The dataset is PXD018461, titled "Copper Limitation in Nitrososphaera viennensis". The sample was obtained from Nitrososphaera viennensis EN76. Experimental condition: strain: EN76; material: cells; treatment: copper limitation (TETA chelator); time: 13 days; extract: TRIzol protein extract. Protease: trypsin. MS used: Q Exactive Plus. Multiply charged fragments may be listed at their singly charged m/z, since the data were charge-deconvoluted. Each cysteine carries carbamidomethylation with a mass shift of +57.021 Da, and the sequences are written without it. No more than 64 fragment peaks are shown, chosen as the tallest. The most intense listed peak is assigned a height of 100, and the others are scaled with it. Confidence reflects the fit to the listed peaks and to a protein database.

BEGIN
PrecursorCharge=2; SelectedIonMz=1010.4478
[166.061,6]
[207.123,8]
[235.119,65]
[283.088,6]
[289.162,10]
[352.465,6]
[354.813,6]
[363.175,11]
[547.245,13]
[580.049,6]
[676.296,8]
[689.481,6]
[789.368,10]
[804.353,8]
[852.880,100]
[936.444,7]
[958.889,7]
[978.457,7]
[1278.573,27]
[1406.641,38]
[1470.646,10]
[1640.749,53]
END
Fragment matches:
289.162 y2
547.245 y4
676.296 y5
789.368 y6
936.444 y7
1470.646 y11
804.353 y12++
852.880 y13++
1278.573 y10-CH4SO
1406.641 y11-CH4SO
1640.749 y13-CH4SO
978.457 prec-CH4SO++
Proposed sequence: ISDPHQM[+15.9949]QMFLEEENR [0.70]; or ISDPHQMQM[+15.9949]FLEEENR [0.30]
These differ only in where the modification sits.
Protein's organism: Nitrososphaera viennensis
Neutral mass: 2018.881 Da